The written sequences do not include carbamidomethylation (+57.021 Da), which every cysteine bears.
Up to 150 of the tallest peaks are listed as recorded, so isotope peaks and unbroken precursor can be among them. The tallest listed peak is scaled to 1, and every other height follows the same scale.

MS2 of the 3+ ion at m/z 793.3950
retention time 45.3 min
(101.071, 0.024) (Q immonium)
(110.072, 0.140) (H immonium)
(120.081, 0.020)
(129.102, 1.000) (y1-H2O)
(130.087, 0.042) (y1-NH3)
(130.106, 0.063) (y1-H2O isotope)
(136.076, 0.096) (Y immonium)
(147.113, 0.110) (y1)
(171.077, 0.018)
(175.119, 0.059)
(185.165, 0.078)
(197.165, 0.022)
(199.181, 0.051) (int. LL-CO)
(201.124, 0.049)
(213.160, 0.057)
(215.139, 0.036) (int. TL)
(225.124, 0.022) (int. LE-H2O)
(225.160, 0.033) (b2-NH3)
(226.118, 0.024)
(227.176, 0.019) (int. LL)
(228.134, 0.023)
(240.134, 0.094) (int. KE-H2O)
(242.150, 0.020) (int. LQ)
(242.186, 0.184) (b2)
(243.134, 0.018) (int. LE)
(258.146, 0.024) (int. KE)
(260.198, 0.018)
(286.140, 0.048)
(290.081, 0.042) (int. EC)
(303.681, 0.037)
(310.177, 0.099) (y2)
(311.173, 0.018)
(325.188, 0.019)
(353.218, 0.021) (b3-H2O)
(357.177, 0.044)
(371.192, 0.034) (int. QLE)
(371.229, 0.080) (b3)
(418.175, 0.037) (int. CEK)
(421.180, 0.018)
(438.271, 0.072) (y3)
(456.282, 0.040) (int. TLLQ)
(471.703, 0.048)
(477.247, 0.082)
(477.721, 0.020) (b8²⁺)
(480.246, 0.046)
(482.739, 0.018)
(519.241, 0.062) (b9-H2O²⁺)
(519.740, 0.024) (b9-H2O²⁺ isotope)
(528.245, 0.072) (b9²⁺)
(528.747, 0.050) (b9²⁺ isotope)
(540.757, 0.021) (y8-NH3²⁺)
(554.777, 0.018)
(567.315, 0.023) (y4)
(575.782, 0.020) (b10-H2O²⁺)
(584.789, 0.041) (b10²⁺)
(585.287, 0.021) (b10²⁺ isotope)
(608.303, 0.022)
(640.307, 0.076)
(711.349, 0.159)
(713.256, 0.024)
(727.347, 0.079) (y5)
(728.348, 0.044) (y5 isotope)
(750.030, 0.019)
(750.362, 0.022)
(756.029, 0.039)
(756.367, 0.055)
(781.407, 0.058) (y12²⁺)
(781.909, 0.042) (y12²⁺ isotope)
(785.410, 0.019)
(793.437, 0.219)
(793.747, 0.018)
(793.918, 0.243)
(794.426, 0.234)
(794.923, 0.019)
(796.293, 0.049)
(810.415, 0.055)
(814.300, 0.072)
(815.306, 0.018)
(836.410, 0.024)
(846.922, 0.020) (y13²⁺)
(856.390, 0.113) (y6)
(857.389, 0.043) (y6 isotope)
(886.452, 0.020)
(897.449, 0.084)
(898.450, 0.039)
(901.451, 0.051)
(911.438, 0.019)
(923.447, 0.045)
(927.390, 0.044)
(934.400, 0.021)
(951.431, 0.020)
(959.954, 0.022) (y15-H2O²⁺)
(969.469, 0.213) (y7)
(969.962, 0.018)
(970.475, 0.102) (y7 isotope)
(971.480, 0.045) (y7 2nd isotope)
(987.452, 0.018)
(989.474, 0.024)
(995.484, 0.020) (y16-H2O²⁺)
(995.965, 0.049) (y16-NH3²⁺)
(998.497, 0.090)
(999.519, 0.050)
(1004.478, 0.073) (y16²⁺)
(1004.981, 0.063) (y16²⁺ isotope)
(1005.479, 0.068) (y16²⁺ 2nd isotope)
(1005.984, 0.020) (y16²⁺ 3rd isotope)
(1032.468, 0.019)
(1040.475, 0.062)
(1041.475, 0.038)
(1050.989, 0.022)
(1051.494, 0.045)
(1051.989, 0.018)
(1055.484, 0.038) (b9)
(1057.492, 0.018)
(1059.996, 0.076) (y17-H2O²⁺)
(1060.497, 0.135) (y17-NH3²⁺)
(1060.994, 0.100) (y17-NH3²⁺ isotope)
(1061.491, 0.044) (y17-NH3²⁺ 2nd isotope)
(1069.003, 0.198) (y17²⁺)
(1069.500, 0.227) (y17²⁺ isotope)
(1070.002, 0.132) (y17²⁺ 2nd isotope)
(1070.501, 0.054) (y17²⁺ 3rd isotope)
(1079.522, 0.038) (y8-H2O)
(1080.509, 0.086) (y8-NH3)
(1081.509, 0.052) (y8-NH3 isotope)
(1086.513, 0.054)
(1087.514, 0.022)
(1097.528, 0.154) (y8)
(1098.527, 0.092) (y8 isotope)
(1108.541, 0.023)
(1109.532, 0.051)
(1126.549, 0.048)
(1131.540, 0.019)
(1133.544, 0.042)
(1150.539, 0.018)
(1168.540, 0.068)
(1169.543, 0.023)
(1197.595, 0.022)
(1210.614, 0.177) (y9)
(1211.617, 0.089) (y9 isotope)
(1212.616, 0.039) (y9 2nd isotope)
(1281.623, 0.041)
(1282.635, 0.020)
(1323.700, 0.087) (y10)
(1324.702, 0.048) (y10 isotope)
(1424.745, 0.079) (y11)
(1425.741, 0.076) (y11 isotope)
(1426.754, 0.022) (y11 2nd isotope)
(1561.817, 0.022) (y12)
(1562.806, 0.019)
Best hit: LKEADEMHTLLQLECEKYK (99%)
Modified residues: only the fixed ones | Molecular formula: C103H168N26O34S2 | Monoisotopic mass: 2377.1658 Da | Backbone bonds with an ion: 15 of 18 | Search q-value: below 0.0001 | Source protein: Kinectin (KTN1, Q86UP2) | Residues: 1122-1140 | Stretches of unproven order: L1-K2, A4-E6

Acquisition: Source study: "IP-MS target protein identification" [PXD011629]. The proteins underwent trypsin digestion. The fragments were produced by HCD.